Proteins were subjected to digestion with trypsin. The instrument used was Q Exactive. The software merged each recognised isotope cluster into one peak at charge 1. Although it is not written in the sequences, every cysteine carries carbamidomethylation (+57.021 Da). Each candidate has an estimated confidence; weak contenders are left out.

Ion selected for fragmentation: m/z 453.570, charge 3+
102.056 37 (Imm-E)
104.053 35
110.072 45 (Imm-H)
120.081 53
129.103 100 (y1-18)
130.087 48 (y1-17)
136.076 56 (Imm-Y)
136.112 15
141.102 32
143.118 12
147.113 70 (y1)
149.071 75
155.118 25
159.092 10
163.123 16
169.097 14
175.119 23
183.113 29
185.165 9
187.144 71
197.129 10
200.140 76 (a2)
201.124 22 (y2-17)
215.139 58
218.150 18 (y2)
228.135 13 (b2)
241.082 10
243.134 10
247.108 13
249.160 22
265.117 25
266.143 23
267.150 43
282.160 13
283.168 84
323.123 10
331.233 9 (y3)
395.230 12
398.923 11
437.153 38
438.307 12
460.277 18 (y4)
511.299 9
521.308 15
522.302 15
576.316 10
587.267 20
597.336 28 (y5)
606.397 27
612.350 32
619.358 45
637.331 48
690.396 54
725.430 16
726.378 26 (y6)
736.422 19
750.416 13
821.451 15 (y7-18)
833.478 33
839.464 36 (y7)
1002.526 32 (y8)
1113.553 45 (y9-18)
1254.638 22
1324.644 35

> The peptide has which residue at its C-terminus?
K, that is, lysine.

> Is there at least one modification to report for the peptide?
No, nothing to report.

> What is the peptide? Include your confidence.
NLEYLEHELAK, probability 99%

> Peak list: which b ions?
b2.

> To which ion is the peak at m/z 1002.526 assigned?
The peak at m/z 1002.526 belongs to y8, i.e. the last 8 residues (YLEHELAK), charge 1+.